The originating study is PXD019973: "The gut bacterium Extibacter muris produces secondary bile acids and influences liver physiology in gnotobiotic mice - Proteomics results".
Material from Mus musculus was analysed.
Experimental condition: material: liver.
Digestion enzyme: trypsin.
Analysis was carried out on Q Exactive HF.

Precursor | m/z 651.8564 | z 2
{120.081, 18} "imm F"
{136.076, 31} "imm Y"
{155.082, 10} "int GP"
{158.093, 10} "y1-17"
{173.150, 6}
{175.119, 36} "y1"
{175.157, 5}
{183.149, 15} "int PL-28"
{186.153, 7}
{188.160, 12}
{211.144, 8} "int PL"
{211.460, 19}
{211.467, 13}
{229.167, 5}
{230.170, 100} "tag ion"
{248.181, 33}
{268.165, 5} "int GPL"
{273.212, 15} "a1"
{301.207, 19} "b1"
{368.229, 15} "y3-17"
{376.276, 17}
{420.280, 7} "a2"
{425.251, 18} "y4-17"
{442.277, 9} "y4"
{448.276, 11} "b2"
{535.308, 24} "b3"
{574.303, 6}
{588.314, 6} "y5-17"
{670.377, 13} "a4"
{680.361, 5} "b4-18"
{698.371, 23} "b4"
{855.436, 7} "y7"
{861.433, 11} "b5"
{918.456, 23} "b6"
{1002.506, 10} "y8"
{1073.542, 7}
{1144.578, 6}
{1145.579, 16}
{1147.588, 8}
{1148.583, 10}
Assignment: (+229.16)-AFSYYGPLR
Confidence in the match: very high, 99%
Formula: C60[13C]4H92N13[15N]O15
Mass error: +0.9 ppm
Backbone bonds with an ion: 7 of 8
Protein match: Serine/arginine-rich splicing factor 7 (Srsf7, Q8BL97)
Taxon: Mus musculus
Neutral mass: 1301.698 Da
Order taken from the database: P7-L8